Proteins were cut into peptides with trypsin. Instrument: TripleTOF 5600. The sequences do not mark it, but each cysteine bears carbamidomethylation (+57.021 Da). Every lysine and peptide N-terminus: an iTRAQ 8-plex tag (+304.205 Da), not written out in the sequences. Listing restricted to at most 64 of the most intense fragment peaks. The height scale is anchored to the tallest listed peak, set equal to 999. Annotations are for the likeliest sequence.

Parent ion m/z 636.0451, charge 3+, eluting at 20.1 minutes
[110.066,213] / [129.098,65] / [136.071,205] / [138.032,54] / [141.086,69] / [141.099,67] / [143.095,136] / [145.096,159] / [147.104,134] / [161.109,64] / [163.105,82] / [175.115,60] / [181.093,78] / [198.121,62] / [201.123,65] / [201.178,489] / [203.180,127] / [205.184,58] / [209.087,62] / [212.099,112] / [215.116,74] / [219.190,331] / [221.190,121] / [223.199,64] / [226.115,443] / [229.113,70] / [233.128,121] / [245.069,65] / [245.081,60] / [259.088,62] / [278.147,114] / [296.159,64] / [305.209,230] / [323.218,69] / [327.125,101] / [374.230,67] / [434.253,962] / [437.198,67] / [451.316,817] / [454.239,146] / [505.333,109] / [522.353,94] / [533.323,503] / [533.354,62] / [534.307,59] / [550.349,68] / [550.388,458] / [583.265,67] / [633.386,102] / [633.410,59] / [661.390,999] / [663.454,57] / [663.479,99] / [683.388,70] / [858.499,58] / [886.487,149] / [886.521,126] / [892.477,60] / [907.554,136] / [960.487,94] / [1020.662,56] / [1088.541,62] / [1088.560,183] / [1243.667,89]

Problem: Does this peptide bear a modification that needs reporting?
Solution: Negative.

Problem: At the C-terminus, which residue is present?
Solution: Lysine (K)

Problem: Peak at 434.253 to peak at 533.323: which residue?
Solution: A gap of 99.070 fits valine (V), residue mass 99.068.

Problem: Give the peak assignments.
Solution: b1 = 434.253, y1 = 451.316, a2 = 505.333, b2 = 533.323, y2-NH3 = 533.354, y2 = 550.388, a3 = 633.386, b3 = 661.390, y3 = 663.479, a5 = 858.499, b5 = 886.487, y5 = 907.554, b8 = 1243.667

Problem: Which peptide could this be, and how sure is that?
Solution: EVQPQIDEIVK 99%

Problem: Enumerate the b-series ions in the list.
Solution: b1, b2, b3, b5 and b8.

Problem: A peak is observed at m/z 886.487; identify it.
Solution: At m/z 886.487 the ion is b5, which denotes the first 5 residues (EVQPQ), charge 1+.

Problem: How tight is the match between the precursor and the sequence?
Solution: m/z calculated: 636.0417. Resulting error: +5.4 ppm.

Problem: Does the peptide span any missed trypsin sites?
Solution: Missed sites: 0.